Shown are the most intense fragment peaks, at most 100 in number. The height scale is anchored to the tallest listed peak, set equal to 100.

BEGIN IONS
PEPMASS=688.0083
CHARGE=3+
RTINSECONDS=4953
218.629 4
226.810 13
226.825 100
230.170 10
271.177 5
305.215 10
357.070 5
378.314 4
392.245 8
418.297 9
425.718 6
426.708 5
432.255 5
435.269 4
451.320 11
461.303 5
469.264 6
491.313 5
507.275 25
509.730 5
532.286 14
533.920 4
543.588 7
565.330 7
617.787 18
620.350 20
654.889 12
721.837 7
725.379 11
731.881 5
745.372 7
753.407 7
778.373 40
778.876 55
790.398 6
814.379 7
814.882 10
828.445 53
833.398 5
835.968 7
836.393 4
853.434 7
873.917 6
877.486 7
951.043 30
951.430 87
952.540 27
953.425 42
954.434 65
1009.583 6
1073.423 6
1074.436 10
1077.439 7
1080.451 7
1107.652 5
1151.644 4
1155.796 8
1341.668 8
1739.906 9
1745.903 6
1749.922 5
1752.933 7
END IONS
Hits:
* [TMTpro]-SDFAQMLDAHANFLR with a sodium ion in place of a proton (+21.982 Da); the site is not settled - good
Peak labels:
271.177  y(2)-17
305.215  whole tag
392.245  b(1)
435.269  y(3)
507.275  b(2)
532.286  y(4)-17
620.350  y(5)
721.837  b(10)^2+
725.379  b(4)
778.373  y(13)^2+
778.876  y(13)^2+ 13C
814.379  b(12)^2+
814.882  b(12)^2+ 13C
828.445  y(7)
853.434  b(5)

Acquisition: The protease here was trypsin. Which instrument? Orbitrap Fusion Lumos.